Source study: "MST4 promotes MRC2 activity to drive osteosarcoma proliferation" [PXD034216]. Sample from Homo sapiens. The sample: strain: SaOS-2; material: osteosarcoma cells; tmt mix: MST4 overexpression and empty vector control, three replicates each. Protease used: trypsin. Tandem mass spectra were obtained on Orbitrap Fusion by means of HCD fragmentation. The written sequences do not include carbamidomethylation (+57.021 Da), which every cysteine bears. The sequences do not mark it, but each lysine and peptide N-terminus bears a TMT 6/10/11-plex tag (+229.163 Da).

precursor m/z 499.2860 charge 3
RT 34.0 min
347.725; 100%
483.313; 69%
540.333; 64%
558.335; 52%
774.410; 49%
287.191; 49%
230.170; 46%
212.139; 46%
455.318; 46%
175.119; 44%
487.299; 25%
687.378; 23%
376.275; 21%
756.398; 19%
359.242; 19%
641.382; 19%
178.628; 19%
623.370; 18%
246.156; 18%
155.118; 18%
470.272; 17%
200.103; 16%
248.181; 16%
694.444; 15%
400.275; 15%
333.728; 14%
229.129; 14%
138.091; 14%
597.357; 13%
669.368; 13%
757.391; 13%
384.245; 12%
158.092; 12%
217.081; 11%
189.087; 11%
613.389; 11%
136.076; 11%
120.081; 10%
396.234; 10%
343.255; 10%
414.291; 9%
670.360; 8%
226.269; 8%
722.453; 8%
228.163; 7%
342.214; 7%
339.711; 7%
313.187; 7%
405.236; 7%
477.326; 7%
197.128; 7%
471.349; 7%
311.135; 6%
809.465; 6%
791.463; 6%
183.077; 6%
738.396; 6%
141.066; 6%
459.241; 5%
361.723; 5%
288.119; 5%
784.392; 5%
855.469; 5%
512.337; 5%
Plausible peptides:
  GPVGTVS[-18.0106]EAQLAR, toss-up, 45%
  GPVGT[-18.0106]VSEAQLAR, long shot, 15%
Too few site-determining ions to place the modification firmly.
Measured neutral mass: 1494.836 Da
Explained peaks (top candidate):
  175.12 y1
  246.16 y2
  359.24 y3
  487.30 y4
  558.34 y5
  687.38 y6
  756.40 y7
  855.47 y8
  287.19 b1
  384.25 b2
  483.31 b3
  540.33 b4
  641.38 b5
  809.47 b7
  158.09 y1-NH3
  229.13 y2-NH3
  342.21 y3-NH3
  470.27 y4-NH3
  669.37 y6-H2O
  738.40 y7-H2O
  623.37 b5-H2O
  791.46 b7-H2O
  455.32 a3
  512.34 a4
  613.39 a5
  197.13 int. PV
  200.10 int. AQ
  313.19 int. AQL
  230.17 whole tag